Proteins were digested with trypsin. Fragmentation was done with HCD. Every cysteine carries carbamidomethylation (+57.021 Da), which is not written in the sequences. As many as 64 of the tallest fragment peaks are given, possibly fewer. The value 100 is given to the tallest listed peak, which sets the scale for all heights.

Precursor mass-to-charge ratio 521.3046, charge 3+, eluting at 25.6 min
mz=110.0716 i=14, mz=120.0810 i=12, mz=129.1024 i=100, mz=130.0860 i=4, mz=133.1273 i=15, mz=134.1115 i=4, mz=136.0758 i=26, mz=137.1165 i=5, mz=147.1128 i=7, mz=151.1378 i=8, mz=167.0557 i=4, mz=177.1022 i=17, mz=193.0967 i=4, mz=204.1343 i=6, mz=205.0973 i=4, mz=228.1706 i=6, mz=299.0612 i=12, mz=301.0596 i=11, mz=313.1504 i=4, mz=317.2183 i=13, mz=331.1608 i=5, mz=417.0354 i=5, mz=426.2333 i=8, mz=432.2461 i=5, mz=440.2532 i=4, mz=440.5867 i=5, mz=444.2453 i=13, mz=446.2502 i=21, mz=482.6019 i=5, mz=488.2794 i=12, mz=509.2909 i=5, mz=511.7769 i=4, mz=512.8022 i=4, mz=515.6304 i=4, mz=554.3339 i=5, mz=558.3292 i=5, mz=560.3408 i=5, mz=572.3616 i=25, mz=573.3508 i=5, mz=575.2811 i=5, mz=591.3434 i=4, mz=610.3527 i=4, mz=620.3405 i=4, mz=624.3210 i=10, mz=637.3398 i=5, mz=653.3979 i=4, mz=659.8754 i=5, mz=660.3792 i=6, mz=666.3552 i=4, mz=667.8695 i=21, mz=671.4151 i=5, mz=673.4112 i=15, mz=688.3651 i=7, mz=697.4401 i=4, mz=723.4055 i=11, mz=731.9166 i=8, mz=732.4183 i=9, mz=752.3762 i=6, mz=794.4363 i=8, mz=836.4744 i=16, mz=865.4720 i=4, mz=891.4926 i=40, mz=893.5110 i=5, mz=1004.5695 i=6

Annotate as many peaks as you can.
147.1128 [y1 +K], 204.1343 [y2 +G], 317.2183 [y3 +L], 432.2461 [y4 +D], 560.3408 [y5 +K], 723.4055 [y6 +Y], 794.4363 [y7 +A], 891.4926 [y8 +P], 446.2502 [y8^2], 1004.5695 [y9 +L], 610.3527 [y11^2 +SK], 667.8695 [y12^2 +D], 731.9166 [y13^2 +K], 488.2794 [y13^3], 228.1706 [b2 +VK], 558.3292 [b5 +DSK], 671.4151 [b6 +L], 129.1024 [y1-H2O], 130.0860 [y1-NH3], 653.3979 [b6-H2O], 515.6304 [p-NH3^3], 313.1504 [int. KDS-H2O], 331.1608 [int. KDS], 444.2453 [int. DSKL], 575.2811 [int. PAYKD], 688.3651 [int. PAYKDL], 136.0758 [immonium Y], 732.4183 [y13^2+i]

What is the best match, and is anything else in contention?
VKDSKLPAYKDLGK
Assignment confidence: firm
Other candidates: none found